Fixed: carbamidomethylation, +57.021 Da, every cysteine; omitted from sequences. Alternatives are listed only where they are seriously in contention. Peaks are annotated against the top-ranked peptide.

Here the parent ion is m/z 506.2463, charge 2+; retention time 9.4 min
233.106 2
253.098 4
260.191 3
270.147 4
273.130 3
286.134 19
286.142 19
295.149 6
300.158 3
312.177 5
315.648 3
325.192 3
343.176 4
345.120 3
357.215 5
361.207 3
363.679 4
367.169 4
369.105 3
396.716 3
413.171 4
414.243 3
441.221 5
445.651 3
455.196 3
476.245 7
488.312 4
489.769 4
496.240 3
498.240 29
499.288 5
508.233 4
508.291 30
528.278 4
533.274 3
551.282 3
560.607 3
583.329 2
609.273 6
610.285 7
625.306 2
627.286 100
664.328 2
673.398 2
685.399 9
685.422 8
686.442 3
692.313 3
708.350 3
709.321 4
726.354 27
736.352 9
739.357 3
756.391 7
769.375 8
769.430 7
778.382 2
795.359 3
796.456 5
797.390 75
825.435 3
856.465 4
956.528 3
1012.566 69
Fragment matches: 312.177 [y2 +HR], 441.221 [y3 +E], 498.240 [y4 +G], 627.286 [y5 +E], 726.354 [y6 +V], 363.679 [y6++], 797.390 [y7 +A], 286.142 [b3 +DVA], 295.149 [y2-NH3], 609.273 [y5-H2O], 708.350 [y6-H2O], 709.321 [y6-NH3], 496.240 [b5-H2O], 300.158 [int AVE]
Best candidate: DVAVEGEHR
Confidence: 99%
Other contenders: none
Mods: none
Calculated monoisotopic mass: 1010.4781 Da
Cleavages seen: 6 of 8
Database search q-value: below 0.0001
Taxon: Brucella abortus
Observed mass: 1010.478 Da

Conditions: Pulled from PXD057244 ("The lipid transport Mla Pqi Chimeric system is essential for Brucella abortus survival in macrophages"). Taxonomy: Brucella abortus. Conditions of this sample: material: cell lysate; extract: Strep-tag affinity pull-down of MpcA (MagStrep XT beads). The peptides come from proteins digested with trypsin. Source instrument: timsTOF Pro.